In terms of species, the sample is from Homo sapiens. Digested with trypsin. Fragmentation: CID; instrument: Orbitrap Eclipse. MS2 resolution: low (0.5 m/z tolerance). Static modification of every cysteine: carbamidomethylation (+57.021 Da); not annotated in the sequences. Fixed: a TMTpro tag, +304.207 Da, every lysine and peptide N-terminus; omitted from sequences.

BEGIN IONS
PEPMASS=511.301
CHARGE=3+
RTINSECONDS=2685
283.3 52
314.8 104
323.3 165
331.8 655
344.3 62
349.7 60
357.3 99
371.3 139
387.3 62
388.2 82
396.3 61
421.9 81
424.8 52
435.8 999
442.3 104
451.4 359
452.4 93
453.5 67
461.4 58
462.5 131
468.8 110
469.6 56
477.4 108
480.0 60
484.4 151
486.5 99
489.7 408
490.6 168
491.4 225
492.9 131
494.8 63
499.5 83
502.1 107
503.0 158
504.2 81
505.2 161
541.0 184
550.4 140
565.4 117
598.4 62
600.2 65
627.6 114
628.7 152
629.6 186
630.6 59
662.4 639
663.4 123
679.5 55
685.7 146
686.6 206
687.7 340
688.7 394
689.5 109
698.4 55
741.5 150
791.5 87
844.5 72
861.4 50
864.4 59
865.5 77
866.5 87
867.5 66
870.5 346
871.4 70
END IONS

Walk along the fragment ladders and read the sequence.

The 3+ precursor at m/z 511.301 corresponds to a neutral mass of 1530.881 Da.

Take water plus a proton (19.018) as the start and read the y series from the C-terminus:
y1 451.4: +432.4 = K(+304.21)
y2 565.4: +114.0 = N
y3 662.4: +97.0 = P
y4 791.5: +129.1 = E
Whole peptide (MH+) minus the last y ion: 740.4 = an unresolved gap

b ions: N-terminus first, starting mass one proton (1.007):
b1 442.3: +441.3 = H with the terminal +304.21
b3 741.5: +299.2 = possibly L/I + W
b4 870.5: +129.0 = E
From: last b ion; to: whole peptide (MH+ - H2O); difference: 643.4 = an unresolved gap

Result: H{299.2}EPNK, incomplete where a mass is shown.

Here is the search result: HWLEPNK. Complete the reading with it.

Gap 299.2 -> WL (299.163)
Peptide mass: 1530.880 Da (calculated).

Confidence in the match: 99%
Explained peaks:
- 283.3: y2++
- 314.8: b2++
- 331.8: y3++
- 371.3: b3++
- 387.3: y4-H2O++
- 396.3: y4++
- 435.8: b4++
- 442.3: b1
- 451.4: y1
- 452.4: y1 M+1
- 484.4: b5++
- 565.4: y2
- 662.4: y3
- 663.4: y3 M+1
- 741.5: b3
- 791.5: y4
- 870.5: b4
- 871.4: b4 M+1